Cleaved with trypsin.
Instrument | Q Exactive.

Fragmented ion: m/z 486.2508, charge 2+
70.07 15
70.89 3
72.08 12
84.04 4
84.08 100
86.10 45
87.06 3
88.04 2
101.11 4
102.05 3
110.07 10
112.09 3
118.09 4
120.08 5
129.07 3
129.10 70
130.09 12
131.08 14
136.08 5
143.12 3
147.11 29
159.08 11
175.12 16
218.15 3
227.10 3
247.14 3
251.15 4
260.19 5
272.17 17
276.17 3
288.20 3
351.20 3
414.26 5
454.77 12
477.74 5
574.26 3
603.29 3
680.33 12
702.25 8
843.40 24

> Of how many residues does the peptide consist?
Length: 8 residues.

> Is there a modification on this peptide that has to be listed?
No, none.

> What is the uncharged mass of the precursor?
Mass (neutral) 970.487 Da, computed as (m/z − 1.00728) × 2.

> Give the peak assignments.
- 147.11: y1
- 351.20: y3
- 680.33: y6
- 843.40: y7
- 129.10: y1-H2O
- 130.09: y1-NH3
- 603.29: b5-H2O
- 101.11: a1
- 477.74: prec-NH3²⁺
- 84.04: Imm-Q-NH3
- 84.08: Imm-K-NH3
- 87.06: Imm-N
- 120.08: Imm-F
- 136.08: Imm-Y

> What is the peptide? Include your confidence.
1. KYNSQGFK (prob. 0.98)

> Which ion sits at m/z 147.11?
m/z 147.11 is assigned as y1, that is, the last residue (K), charge 1+.